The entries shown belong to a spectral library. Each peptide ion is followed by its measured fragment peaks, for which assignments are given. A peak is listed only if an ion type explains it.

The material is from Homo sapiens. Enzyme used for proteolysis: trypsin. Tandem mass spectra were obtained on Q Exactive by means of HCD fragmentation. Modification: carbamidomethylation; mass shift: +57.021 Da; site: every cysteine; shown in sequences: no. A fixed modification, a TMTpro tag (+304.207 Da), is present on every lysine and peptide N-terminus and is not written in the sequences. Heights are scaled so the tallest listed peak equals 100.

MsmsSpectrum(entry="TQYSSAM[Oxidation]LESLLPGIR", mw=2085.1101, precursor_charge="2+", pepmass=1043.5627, mzs=[175.119,268.165,305.214,378.267,406.262,425.250,442.277,506.325,516.311,534.320,555.361,668.444,669.389,697.382,755.477,784.415,843.454,853.436,871.447,884.520,942.485,997.604,1011.562,1025.521,1080.642,1089.520,1138.607,1151.678,1238.711,1267.646,1325.741,1354.673,1488.804,1580.852,1616.863], intensities=[43,9,20,12,44,42,72,9,6,35,17,14,22,23,53,18,7,6,14,12,21,17,100,17,14,7,6,12,21,6,31,7,27,6,19], ann=["y1","internal LPG","intact tag","a1","b1","y4-NH3","y4","a2","b2-H2O","b2","y5","y6","a3","b3","y7","b4","a5","b5-H2O","b5","y8","b6","y9","prec-CH4SO^2","b7-CH4SO","y10-CH4SO","b7","b8-CH4SO","y11-CH4SO","y12-CH4SO","b9-CH4SO","y13-CH4SO","b10-CH4SO","y14-CH4SO","b12-CH4SO","y15-CH4SO"])
Est. probability: 99%

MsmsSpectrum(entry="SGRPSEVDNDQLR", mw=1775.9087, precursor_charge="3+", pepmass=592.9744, mzs=[101.071,102.055,112.087,158.092,175.119,305.214,416.262,459.751,566.800,588.343,645.332,681.334,760.359,859.424,1075.504,1172.556], intensities=[18,12,30,26,100,18,70,12,22,28,51,24,20,20,13,50], ann=["immonium Q","immonium E","immonium R-NH3","y1-NH3","y1","intact tag","y3","b6^2","b8^2","b3-NH3","y5","b10^2","y6","y7","y9","y10"])
Est. probability: 99%

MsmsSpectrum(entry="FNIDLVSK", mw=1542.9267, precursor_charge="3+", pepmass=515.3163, mzs=[120.081,159.113,185.165,187.107,201.123,213.160,229.118,305.214,424.288,451.319,452.282,520.342,538.352,566.325,619.410,637.419,651.414,679.409,750.504,777.409,794.435,879.525,907.519], intensities=[12,1,5,2,7,1,9,13,7,26,32,2,82,80,1,16,5,12,2,3,100,4,10], ann=["immonium F","internal VS-CO","internal LV-CO","internal VS","internal ID-CO","internal LV","internal ID","intact tag","a1","y1","b1","y2-H2O","y2","b2","y3-H2O","y3","a3","b3","y4","b4-NH3","b4","a5","b5"])
Est. probability: 99%